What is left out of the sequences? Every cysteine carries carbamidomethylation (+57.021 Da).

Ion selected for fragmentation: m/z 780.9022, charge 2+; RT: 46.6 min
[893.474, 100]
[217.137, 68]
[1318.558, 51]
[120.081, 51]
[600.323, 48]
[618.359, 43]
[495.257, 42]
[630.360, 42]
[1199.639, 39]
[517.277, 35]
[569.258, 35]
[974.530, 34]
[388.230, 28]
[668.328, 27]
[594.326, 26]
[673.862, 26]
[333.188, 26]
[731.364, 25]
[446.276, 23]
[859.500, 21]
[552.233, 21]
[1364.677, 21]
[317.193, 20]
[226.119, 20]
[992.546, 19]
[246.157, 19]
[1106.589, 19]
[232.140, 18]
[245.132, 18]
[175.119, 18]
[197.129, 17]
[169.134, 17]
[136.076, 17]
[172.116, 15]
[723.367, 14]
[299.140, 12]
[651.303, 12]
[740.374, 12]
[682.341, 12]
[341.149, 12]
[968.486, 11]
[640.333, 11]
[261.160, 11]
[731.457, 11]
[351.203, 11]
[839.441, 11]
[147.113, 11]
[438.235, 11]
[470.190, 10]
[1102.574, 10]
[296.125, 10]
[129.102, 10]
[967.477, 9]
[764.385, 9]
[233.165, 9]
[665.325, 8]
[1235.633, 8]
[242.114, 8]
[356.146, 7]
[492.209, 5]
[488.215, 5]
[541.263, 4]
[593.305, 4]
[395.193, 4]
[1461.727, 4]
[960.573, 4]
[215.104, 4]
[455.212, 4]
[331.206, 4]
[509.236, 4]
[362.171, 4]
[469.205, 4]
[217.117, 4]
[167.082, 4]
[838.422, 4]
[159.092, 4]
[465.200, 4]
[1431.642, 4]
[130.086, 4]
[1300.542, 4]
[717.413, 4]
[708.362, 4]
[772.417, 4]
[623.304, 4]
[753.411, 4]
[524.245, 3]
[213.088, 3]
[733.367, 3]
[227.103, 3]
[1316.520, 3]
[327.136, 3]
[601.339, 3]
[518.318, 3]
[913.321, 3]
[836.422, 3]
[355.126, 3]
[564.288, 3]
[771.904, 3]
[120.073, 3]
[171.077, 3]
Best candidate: [+42.0106]-VPSENVLGEVGSGFK
Posterior probability: 99%
Mods: acetylation on the N-terminus | Calculated monoisotopic mass: 1559.7831 Da | Matched intensity: 35% | Backbone bonds with an ion: 10 of 14 | Species: Homo sapiens | Neutral mass: 1559.790 Da
Fragment assignments:
120.08 → imm(F)
129.10 → y1-H2O
130.09 → y1-NH3
147.11 → y1
351.20 → y3
438.24 → y4
455.21 → b4
495.26 → y5
541.26 → a5
552.23 → b5-NH3
569.26 → b5
594.33 → y6
640.33 → a6
651.30 → b6-NH3
668.33 → b6
723.37 → y7
764.39 → b7-NH3
771.90 → precursor-H2O++
838.42 → b8
893.47 → y9
967.48 → b9
968.49 → b9 M+1
974.53 → y10-H2O
992.55 → y10
1106.59 → y11
1235.63 → y12

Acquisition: Taxonomy: Homo sapiens. The peptides result from digestion with trypsin. Fragmentation by HCD.